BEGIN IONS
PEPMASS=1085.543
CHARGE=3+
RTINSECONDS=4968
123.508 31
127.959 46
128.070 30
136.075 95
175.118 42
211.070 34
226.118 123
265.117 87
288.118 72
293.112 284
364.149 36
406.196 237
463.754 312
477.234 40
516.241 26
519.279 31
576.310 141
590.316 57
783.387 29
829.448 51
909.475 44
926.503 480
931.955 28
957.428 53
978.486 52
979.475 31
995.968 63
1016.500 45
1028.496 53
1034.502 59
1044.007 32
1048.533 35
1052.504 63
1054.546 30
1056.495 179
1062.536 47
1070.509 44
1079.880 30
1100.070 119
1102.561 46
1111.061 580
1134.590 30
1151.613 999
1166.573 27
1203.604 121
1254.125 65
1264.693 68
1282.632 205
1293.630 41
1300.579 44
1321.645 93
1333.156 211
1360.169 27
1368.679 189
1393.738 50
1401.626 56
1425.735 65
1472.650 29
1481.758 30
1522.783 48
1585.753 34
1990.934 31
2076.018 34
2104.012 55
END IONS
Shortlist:
#1 YELLATGTGQPPAPQSVEEIPQPPLQQSTR with a sodium ion in place of a proton (+21.982 Da); the site is not settled, probability 90%
Protein's organism: Nitrososphaera viennensis
Assignments: y1 at 175.118, y7 at 829.448, y8 at 926.503, y8 2+ at 463.754, y10 at 1151.613, y10 2+ at 576.310, y11 at 1264.693, y12 at 1393.738, y17 2+ at 978.486, y19 2+ at 1062.536, y20 2+ at 1111.061, y22 2+ at 1203.604, y23 2+ at 1254.125, y24 2+ at 1282.632, y25 2+ at 1333.156, y26 2+ at 1368.679, y28 2+ at 1481.758, b2 at 293.112, b3 at 406.196, b4 at 519.279, b5 at 590.316, b10 at 1034.502, b19 at 1990.934, b20 at 2104.012, y8-NH3 at 909.475, y10-NH3 at 1134.590, y21-NH3 2+ at 1166.573, y26-NH3 2+ at 1360.169, b10-H2O at 1016.500, a2 at 265.117, a20 at 2076.018, internal QP at 226.118, imm(Y) at 136.075

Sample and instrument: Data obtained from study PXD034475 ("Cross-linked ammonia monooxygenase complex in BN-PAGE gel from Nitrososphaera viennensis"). Derived from Nitrososphaera viennensis EN76. Membranes from ultracentrifugation, DDM extraction, BN-PAGE; AMO band cut and cross-linked in-gel with DSSO, trypsin digestion; nano-LC (UltiMate 3000 RSLC) on Q Exactive HF-X, with or without FAIMS at CV -40/-55/-70 V. Sample details: strain: EN76; material: membrane protein complex (ammonia monooxygenase band); treatment: DSSO cross-linking; medium: freshwater medium with ammonium chloride and pyruvate, continuous culture; extract: DDM membrane extract, BN-PAGE band 7. The digesting enzyme was trypsin. Ion dissociation was performed by HCD.